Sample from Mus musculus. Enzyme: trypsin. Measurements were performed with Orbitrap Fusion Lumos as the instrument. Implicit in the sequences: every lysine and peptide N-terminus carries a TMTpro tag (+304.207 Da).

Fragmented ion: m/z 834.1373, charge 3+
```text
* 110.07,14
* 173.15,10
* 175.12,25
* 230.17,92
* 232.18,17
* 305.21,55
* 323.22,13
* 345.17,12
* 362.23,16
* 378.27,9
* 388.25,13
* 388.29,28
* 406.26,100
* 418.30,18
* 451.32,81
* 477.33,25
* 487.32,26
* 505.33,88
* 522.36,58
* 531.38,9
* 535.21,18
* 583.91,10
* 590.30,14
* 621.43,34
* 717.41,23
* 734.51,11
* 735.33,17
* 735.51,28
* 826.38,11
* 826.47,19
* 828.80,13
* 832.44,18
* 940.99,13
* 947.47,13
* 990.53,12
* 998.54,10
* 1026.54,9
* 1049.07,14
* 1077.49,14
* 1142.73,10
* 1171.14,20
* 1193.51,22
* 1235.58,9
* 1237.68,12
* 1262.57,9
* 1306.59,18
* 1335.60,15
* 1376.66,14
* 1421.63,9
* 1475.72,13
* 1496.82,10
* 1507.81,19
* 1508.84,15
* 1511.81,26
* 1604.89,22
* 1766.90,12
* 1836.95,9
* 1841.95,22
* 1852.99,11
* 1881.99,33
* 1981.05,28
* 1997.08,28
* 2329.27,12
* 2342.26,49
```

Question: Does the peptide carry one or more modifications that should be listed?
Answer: No, none to report.

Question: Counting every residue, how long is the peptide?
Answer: 14 residues long.

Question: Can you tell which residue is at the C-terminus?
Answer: K (lysine).

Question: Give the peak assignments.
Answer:
| m/z | ion |
|---|---|
| 406.26 | b1+ |
| 505.33 | b2+ |
| 451.32 | y1+ |
| 522.36 | y2+ |
| 305.21 | cleaved tag |
| 621.43 | y3+ |
| 1881.99 | y11-NH3+ |
| 487.32 | b2-H2O+ |
| 477.33 | a2+ |
| 717.41 | b4+ |
| 826.47 | y9-NH3++ |
| 832.44 | b5+ |
| 947.47 | b6+ |
| 1766.90 | b10+ |
| 734.51 | y4+ |
| 583.91 | y5++ |
| 998.54 | y12++ |
| 378.27 | a1+ |

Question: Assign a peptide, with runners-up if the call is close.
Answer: TVPDDDEEEKLVAK
P(correct): 0.99
Could also be: nothing close

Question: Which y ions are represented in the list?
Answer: y1, y2, y3, y4, y5 and y12.